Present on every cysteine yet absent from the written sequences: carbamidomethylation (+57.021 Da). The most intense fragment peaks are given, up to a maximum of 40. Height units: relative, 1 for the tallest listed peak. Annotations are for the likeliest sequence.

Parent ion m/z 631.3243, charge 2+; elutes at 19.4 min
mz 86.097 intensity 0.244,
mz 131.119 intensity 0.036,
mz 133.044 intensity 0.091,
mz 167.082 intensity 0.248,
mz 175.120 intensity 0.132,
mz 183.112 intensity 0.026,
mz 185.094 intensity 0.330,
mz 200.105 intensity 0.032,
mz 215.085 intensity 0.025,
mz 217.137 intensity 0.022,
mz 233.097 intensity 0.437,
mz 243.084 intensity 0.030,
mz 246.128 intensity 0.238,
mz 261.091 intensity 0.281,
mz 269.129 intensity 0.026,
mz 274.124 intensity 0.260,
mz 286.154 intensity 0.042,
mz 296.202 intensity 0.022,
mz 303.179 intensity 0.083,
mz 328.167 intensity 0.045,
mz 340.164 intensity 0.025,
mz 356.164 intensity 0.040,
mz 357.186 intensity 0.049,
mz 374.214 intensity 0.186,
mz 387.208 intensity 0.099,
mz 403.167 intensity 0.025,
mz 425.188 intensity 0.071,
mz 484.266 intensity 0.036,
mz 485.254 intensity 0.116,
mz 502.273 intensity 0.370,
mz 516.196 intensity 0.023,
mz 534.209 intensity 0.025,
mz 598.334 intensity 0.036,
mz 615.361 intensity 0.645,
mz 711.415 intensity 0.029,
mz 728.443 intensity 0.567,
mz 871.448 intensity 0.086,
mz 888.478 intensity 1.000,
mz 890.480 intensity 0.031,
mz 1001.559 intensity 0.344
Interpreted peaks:
y(1) +R 175.120
y(2) +Q 303.179
y(3) +A 374.214
y(4) +Q 502.273
y(5) +L 615.361
y(6) +L 728.443
y(7) +C 888.478
y(8) +I 1001.559
b(2) +EM 261.091
b(4) +IC 534.209
y(2)-NH3 286.154
y(3)-NH3 357.186
y(4)-H2O 484.266
y(4)-NH3 485.254
y(5)-NH3 598.334
y(6)-NH3 711.415
y(7)-NH3 871.448
b(2)-H2O 243.084
b(3)-H2O 356.164
b(4)-H2O 516.196
a(2) 233.097
internal QA 200.105
internal IC-CO 246.128
internal IC 274.124
internal ICL 387.208
Imm-L/I 86.097
Imm-C(cam) 133.044
Sequences that fit: {"EMICLLQAQR": "almost certain, 99%"}
Monoisotopic mass: 1260.6319 Da
Bond coverage: 8 of 9
Source protein: Filensin (BFSP1, Q06002)

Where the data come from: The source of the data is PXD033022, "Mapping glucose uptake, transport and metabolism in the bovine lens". The sample under study is from Bos taurus. Proteins were subjected to digestion with trypsin. Instrument = TripleTOF 5600.